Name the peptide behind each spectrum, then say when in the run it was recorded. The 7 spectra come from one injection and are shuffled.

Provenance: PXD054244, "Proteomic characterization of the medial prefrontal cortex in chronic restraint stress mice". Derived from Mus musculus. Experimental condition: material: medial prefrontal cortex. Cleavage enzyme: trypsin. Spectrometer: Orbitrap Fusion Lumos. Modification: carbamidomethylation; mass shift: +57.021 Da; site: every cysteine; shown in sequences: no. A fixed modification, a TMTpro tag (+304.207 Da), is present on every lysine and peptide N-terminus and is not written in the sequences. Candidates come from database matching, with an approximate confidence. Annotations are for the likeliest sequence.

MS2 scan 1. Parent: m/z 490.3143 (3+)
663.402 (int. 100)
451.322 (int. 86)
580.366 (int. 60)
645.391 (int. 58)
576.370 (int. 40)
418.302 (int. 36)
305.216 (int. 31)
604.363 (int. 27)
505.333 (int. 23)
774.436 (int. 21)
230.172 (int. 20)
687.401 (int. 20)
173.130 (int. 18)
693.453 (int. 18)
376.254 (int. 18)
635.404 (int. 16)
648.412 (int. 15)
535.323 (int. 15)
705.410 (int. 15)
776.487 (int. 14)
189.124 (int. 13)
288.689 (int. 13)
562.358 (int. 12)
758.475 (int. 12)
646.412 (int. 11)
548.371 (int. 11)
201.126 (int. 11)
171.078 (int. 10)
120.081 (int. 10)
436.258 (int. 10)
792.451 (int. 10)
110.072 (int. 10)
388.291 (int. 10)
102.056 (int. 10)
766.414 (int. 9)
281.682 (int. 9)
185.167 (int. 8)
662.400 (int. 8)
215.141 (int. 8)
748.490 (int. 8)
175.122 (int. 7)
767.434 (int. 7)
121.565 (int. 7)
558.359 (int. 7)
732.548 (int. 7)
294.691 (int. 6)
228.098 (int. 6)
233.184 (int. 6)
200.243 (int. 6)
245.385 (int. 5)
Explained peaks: 451.322 y1 | 580.366 y2 | 693.453 y3 | 418.302 b1 | 505.333 b2 | 576.370 b3 | 663.402 b4 | 776.487 b5 | 562.358 y2-H2O | 281.682 y2-H2O++ | 558.359 b3-H2O | 645.391 b4-H2O | 758.475 b5-H2O | 548.371 a3 | 635.404 a4 | 748.490 a5 | 173.130 internal-SI-CO | 201.126 internal-SI | 102.056 immonium E | 305.216 tag ion
Proposed peptide: LSASILEK - 99%
tR = 42.1 min

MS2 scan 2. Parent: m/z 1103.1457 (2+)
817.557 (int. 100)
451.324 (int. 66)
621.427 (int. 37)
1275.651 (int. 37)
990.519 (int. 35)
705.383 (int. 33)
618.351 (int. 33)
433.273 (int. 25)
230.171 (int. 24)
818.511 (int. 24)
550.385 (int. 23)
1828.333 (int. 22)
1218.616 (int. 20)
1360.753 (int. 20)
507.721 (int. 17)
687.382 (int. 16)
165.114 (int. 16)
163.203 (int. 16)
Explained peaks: 451.324 y1 | 550.385 y2 | 621.427 y3 | 817.557 y5 | 433.273 b1 | 618.351 b3 | 705.383 b4 | 990.519 b7 | 1218.616 b9 | 1275.651 b10 | 687.382 b4-H2O
Proposed peptide: QGQSLGDLDGIPVAVK - 99%
tR = 45.4 min

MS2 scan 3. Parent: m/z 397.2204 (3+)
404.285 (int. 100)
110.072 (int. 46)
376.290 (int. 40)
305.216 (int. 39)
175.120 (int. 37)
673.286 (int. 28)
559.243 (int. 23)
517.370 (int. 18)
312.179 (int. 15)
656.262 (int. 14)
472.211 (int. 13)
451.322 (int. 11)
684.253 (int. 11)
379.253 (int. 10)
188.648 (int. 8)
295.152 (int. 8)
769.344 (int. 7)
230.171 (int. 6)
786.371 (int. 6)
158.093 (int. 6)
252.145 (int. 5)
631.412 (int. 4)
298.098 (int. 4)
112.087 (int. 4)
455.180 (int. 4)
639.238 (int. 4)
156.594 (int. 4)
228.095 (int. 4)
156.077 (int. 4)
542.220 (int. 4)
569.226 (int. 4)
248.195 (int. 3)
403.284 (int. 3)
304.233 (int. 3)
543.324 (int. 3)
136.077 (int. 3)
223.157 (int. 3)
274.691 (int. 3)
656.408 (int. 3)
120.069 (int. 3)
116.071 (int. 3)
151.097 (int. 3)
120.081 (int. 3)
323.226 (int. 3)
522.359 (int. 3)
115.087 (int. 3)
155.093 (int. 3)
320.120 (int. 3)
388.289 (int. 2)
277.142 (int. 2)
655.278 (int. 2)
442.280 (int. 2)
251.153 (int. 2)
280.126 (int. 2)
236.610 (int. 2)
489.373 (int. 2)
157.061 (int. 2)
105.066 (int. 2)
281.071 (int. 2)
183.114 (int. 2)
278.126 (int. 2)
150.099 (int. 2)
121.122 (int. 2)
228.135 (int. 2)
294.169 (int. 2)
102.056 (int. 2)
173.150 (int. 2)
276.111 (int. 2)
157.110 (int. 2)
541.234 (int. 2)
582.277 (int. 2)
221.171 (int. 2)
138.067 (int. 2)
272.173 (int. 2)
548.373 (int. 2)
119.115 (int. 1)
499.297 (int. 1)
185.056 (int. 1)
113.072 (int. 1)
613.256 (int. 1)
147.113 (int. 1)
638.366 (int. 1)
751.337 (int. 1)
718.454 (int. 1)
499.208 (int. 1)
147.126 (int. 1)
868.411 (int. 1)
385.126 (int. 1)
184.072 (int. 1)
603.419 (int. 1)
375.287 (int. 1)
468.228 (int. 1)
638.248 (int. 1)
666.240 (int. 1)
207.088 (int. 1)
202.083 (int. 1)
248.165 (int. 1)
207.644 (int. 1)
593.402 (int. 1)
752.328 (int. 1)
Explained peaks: 175.120 y1 | 312.179 y2 | 156.594 y2++ | 472.211 y3 | 236.610 y3++ | 559.243 y4 | 280.126 y4++ | 673.286 y5 | 786.371 y6 | 404.285 b1 | 517.370 b2 | 631.412 b3 | 157.110 y1-H2O | 158.093 y1-NH3 | 294.169 y2-H2O | 295.152 y2-NH3 | 455.180 y3-NH3 | 228.095 y3-NH3++ | 541.234 y4-H2O | 542.220 y4-NH3 | 655.278 y5-H2O | 656.262 y5-NH3 | 769.344 y6-NH3 | 376.290 a1 | 489.373 a2 | 603.419 a3 | 184.072 internal-NS-H2O | 202.083 internal-NS | 228.135 internal-IN | 298.098 internal-CH | 110.072 immonium H | 112.087 immonium R-NH3 | 305.216 tag ion
Proposed peptide: VINSCHR - 99%
tR = 19.5 min

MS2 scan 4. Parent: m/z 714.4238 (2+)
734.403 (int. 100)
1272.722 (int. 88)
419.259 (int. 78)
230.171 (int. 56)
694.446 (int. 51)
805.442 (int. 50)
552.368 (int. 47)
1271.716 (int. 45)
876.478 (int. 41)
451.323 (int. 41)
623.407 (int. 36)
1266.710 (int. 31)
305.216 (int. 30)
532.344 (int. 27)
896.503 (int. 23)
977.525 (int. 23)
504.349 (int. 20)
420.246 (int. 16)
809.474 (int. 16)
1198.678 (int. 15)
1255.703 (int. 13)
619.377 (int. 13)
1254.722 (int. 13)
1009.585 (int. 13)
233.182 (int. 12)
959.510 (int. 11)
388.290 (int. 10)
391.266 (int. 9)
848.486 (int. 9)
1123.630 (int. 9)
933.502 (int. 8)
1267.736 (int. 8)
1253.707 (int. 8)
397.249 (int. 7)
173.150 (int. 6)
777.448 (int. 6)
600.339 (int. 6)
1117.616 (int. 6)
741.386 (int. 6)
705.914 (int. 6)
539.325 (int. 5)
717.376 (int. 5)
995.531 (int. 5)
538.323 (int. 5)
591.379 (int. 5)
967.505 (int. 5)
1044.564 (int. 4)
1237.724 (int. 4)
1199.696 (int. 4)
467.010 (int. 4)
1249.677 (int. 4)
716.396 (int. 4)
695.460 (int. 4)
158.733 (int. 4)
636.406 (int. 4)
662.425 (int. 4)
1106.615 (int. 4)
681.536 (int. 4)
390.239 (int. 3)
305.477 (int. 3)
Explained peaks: 451.323 y1 | 552.368 y2 | 623.407 y3 | 694.446 y4 | 809.474 y5 | 896.503 y6 | 1009.585 y7 | 419.259 b1 | 532.344 b2 | 619.377 b3 | 734.403 b4 | 805.442 b5 | 876.478 b6 | 977.525 b7 | 716.396 b4-H2O | 717.376 b4-NH3 | 959.510 b7-H2O | 391.266 a1 | 504.349 a2 | 591.379 a3 | 777.448 a5 | 848.486 a6 | 705.914 precursor-NH3++ | 305.216 tag ion
Proposed peptide: NLSDAATK - 99%
tR = 26.5 min

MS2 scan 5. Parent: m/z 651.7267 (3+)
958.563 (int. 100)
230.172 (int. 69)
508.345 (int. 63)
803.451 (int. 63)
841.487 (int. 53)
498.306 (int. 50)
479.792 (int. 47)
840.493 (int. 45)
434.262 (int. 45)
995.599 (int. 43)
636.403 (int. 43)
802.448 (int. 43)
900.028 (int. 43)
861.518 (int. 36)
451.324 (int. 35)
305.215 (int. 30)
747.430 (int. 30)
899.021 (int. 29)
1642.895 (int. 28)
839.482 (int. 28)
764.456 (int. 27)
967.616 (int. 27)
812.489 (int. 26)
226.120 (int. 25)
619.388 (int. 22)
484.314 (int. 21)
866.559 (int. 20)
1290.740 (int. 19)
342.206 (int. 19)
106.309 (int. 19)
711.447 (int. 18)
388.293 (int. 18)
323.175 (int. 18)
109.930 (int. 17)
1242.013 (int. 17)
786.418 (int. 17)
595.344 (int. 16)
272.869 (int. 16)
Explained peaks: 451.324 y1 | 508.345 y2 | 636.403 y3 | 764.456 y4 | 861.518 y5 | 958.563 y6 | 479.792 y6++ | 434.262 b1 | 866.559 b2 | 995.599 b3 | 498.306 b3++ | 747.430 y4-NH3 | 967.616 a3 | 226.120 internal-PQ | 323.175 internal-PPQ | 305.215 tag ion
Proposed peptide: EKEPPQQGK - 99%
tR = 21.2 min

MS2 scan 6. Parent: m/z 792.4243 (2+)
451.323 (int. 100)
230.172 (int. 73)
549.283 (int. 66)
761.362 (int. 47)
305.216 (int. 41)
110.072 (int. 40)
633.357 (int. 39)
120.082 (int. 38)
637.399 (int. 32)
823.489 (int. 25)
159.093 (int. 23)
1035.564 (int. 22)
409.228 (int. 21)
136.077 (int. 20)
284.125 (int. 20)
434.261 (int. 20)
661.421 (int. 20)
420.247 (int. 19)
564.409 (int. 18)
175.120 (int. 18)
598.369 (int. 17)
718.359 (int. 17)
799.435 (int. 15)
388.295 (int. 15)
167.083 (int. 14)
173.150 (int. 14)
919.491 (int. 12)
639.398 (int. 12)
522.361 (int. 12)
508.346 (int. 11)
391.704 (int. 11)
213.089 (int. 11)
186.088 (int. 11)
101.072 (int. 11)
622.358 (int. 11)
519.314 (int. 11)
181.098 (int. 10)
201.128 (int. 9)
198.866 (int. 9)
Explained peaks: 451.323 y1 | 637.399 y2 | 823.489 y3 | 1035.564 y5 | 434.261 b1 | 549.283 b2 | 761.362 b4 | 159.093 immonium W | 305.216 tag ion
Proposed peptide: EDPDWWK - 98%
tR = 43.3 min

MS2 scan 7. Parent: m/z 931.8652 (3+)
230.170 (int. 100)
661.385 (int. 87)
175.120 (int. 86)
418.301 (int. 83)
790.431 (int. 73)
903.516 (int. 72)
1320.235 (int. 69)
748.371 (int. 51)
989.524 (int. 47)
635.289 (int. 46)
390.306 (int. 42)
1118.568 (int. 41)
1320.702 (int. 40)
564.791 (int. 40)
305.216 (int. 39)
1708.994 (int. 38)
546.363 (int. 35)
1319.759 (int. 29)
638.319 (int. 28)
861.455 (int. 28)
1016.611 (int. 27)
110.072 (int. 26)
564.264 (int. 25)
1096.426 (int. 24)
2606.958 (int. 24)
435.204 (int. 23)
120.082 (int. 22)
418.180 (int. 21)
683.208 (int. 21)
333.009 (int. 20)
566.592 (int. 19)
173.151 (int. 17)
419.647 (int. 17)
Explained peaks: 175.120 y1 | 435.204 y3 | 635.289 y5 | 748.371 y6 | 861.455 y7 | 989.524 y8 | 1118.568 y9 | 418.301 b1 | 546.363 b2 | 661.385 b3 | 790.431 b4 | 903.516 b5 | 1016.611 b6 | 418.180 y3-NH3 | 390.306 a1 | 305.216 tag ion
Proposed peptide: LQDELLLNKEQLLAEMER - 99%
tR = 56.5 min